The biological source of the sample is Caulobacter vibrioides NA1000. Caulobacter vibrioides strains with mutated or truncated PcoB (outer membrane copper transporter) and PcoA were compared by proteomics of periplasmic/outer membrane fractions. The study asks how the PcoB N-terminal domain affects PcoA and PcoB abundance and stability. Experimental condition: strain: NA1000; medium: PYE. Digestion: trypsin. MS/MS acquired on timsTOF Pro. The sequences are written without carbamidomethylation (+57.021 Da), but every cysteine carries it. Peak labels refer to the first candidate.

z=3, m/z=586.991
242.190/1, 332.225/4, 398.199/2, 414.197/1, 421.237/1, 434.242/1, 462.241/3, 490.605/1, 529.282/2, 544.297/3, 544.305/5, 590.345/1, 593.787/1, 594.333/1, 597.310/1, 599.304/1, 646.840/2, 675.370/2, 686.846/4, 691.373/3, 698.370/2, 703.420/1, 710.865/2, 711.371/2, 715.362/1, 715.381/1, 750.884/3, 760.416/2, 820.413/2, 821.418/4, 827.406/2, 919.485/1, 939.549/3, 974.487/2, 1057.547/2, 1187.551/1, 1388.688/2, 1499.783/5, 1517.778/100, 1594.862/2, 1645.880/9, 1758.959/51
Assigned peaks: 332.225 y3, 544.305 y5, 691.373 y6, 820.413 y7, 919.485 y8, 597.310 y10++, 646.840 y11++, 710.865 y12++, 1517.778 y13, 1645.880 y14, 703.420 b6, 939.549 b8, 1499.783 y13-H2O, 750.884 y13-NH3++, 1594.862 b14-H2O, 1758.959 parent, 398.199 int(PDGK), 462.241 int(PQVH), 599.304 int(PQVHH), 698.370 int(PQVHHV), 711.371 y12++ M+1
Ranking:
  IKPQVHHVEFPDGKK [99%]
Modifications: none
Molecular formula: C81H127N23O21
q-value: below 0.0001
Protein's organism: Caulobacter vibrioides
Peptide ends: one end was not made by the enzyme
Order not fixed by the main ion series: P11-D12, G13-K15